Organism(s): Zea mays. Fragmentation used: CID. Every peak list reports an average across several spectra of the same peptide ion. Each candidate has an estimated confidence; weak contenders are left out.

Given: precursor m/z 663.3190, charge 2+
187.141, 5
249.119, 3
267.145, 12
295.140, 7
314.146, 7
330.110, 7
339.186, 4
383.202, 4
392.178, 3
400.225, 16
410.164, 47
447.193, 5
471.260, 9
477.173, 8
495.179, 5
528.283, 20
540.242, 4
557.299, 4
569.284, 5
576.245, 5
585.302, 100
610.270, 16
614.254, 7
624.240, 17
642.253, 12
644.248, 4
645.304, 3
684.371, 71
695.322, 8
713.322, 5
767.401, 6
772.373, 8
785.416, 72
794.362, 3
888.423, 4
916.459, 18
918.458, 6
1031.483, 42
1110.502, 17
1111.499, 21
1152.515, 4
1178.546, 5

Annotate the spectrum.
267.145: a2; 295.140: b2; 383.202: y4-NH3; 400.225: y4; 410.164: b3; 471.260: y5; 495.179: int. FDMT; 528.283: y6; 585.302: y7; 614.254: a5; 624.240: b5-H2O; 642.253: b5; 684.371: y8; 767.401: y9-H2O; 785.416: y9; 916.459: y10; 1031.483: y11; 1178.546: y12

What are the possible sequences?
FFDMTVGGAPAGR
Probability: 99%
Other contenders: none in contention

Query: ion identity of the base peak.
The m/z 585.302 peak is y7, meaning the last 7 residues (GGAPAGR), charge 1+.

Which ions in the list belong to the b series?
b2, b3 and b5.